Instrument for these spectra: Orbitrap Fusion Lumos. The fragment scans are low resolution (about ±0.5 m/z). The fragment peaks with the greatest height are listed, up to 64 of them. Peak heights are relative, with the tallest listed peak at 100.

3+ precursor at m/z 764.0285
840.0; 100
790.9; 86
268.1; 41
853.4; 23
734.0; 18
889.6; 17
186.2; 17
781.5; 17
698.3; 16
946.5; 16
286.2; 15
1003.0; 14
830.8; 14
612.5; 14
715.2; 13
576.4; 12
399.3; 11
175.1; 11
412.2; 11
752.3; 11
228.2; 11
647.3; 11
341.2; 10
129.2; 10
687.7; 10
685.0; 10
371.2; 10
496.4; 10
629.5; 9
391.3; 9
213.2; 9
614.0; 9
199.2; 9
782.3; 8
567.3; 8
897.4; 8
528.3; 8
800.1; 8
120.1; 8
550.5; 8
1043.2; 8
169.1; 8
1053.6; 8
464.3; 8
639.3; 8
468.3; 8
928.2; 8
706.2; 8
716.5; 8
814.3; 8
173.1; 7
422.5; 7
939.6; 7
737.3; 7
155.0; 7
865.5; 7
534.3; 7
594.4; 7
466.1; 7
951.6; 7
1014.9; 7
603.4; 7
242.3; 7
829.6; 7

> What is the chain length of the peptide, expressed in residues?
21 residues long.

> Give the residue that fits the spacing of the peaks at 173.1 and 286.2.
The residue mass of leucine or isoleucine (L/I) is 113.1, which matches the gap of 113.1.

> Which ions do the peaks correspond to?
ion	m/z
b2-H2O	155.0
b2	173.1
y1	175.1
b3-H2O	268.1
b3	286.2
y3	391.3
b4	399.3
y10-H2O++	567.3
y5 or y10++	576.4
b6-H2O	594.4
b6	612.5
b12++	614.0
y6	647.3
y13-H3PO4++	685.0
y13++	734.0
y15-H3PO4++	790.9
y7	814.3
y15-H2O++	830.8
y15++	840.0
y8-H3PO4	853.4
y16++	889.6
y17-H3PO4++	897.4
y17++	946.5
y18++	1003.0
y10-H3PO4	1053.6

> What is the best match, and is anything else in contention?
ATLLNVPDLSDSIHS[+79.9663]ANASER
Conf.: 90%
Runners-up: ATLLNVPDLSDSIHSANAS[+79.9663]ER - 10%

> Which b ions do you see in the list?
b2, b3, b4, b6 and b12.

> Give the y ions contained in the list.
y1, y3, y6, y7, y13, y15, y16, y17 and y18.

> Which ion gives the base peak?
The peak at m/z 840.0 belongs to y15++, i.e. the last 15 residues (PDLSDSIHSANASER), charge 2+.

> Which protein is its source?
Tight junction protein 1 (TJP1, Q07157), residues 266 to 286.